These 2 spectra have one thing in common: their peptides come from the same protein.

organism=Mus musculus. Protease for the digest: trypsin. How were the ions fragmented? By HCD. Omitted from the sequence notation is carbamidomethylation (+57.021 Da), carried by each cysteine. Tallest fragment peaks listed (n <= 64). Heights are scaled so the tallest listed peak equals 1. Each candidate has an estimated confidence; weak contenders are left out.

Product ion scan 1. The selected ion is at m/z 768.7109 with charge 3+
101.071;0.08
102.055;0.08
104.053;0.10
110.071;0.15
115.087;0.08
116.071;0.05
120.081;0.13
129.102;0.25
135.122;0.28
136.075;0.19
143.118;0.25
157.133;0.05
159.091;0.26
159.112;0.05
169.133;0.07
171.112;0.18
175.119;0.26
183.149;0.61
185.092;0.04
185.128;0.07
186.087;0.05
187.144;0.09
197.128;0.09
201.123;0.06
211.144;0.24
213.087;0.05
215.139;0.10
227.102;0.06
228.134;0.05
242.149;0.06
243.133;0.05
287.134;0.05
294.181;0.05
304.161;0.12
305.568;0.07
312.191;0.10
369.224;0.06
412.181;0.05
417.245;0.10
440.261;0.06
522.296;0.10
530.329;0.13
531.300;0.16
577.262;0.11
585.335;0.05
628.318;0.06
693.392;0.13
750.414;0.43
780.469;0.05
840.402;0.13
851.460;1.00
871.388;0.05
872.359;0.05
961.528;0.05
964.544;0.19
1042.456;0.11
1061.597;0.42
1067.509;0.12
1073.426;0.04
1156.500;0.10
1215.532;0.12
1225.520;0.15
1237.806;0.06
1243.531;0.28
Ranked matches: {"VAWDRPDSDGGSPITGYLIER": 0.99}
Ions assigned:
102.055 → Imm-E
136.075 → Imm-Y
143.118 → a2
159.091 → Imm-W
171.112 → b2
175.119 → y1
183.149 → internal PI-CO
185.092 → internal SP
187.144 → internal IT-CO
197.128 → internal IT-H2O
211.144 → internal PI
213.087 → internal PD
215.139 → internal IT
243.133 → internal IE
287.134 → y2-NH3
294.181 → internal PIT-H2O
304.161 → y2
312.191 → internal PIT
417.245 → y3
522.296 → y9-H2O²⁺
530.329 → y4
531.300 → y9²⁺
628.318 → b5
693.392 → y5
750.414 → y6
840.402 → b7
851.460 → y7
964.544 → y8
1042.456 → b9
1061.597 → y9
1067.509 → y19²⁺
1156.500 → b11
1215.532 → a12
1225.520 → b12-H2O
1243.531 → b12

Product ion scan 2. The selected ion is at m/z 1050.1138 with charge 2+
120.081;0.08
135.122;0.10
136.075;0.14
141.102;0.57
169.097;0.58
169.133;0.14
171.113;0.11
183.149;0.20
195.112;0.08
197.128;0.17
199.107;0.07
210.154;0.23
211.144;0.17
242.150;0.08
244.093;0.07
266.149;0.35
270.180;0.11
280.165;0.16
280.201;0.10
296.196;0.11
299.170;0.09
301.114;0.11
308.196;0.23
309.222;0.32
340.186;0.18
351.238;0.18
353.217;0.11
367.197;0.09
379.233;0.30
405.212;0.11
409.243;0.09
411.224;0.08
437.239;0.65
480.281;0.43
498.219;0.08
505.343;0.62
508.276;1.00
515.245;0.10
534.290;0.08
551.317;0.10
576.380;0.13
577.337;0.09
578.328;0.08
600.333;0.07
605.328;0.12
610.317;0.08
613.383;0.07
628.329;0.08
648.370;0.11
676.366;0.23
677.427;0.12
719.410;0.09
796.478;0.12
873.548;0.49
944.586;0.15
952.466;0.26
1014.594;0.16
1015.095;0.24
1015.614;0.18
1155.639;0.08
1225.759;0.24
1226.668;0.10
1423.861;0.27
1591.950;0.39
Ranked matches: {"APPIEPAPTPIAAPVTAPVVGK(+6.02)": 0.99}
Ions assigned:
135.122 → y1-H2O
141.102 → a2
169.097 → b2
169.133 → internal PV-CO
171.113 → internal PT-CO
183.149 → internal PI-CO
195.112 → internal PP
197.128 → internal PV
199.107 → internal PT
210.154 → y2
211.144 → internal PI
266.149 → b3
296.196 → internal PVV
308.196 → internal PPI
309.222 → y3
340.186 → internal PIE
351.238 → a4
353.217 → internal PIAA
367.197 → internal PAPT
379.233 → b4
409.243 → internal PTPI
411.224 → internal IEPA
437.239 → internal PPIE
480.281 → a5
505.343 → y5
508.276 → b5
534.290 → internal PPIEP
551.317 → internal PTPIAA
576.380 → y6
577.337 → a6
605.328 → b6
613.383 → y13²⁺
648.370 → a7
676.366 → b7
677.427 → y7
796.478 → y17²⁺
873.548 → y9
944.586 → y10
1014.594 → y21²⁺
1015.095 → y21²⁺ isotope
1015.614 → y11
1155.639 → b12
1225.759 → y13
1226.668 → b13
1423.861 → y15
1591.950 → y17

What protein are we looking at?
Titin (Ttn, A2ASS6).